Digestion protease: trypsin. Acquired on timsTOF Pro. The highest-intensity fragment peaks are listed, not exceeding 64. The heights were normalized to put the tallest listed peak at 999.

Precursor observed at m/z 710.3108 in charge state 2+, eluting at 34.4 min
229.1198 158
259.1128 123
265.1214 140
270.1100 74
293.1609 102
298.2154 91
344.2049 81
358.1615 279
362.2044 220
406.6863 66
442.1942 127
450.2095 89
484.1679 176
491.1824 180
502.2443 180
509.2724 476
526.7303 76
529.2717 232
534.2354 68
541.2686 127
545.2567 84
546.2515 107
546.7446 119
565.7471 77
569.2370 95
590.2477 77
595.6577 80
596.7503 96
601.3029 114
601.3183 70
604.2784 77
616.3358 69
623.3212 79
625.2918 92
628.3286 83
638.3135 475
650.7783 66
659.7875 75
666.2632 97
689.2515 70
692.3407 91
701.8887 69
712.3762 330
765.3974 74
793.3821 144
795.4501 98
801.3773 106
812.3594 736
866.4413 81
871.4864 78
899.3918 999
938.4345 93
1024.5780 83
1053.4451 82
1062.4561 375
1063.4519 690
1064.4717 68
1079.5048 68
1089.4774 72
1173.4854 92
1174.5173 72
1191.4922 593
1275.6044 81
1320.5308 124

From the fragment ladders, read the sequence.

Precursor: m/z 710.3108; charge: 2+; neutral mass: 1418.607 Da.

Beginning at water plus a proton (19.018), read the y ions from the C-terminus:
y 362.2044: +343.1866 = residues left unassigned
y 509.2724: +147.0680 = F
y 638.3135: +129.0411 = E
y 812.3594: +174.0459 = C(+71.04)
y 899.3918: +87.0324 = S
y 1062.4561: +163.0643 = Y
y 1191.4922: +129.0361 = E
y 1320.5308: +129.0386 = E
MH+ - last y ion: 99.08 = V

b series read N-terminus first; origin at a proton (1.007):
b2 229.1198: +228.1125 = a gap that may be D + L/I, or E + V, or M + P (this step gives no order)
b3 358.1615: +129.0417 = E

So far the sequence reads VEEYSC[+71.0371]EF(343.1866 Da), with masses in place of the unread parts.

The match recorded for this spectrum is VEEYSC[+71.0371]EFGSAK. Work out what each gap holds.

343.1866: GSAK, 343.186 by calculation
The peptide's calculated mass is 1418.602 Da.

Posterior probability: 0.99
Fragment ions: 362.2044 y4, 509.2724 y5, 638.3135 y6, 812.3594 y7, 406.6863 y7 2+, 899.3918 y8, 1062.4561 y9, 1191.4922 y10, 1320.5308 y11, 229.1198 b2, 358.1615 b3, 1173.4854 y10-H2O, 590.2477 b5-H2O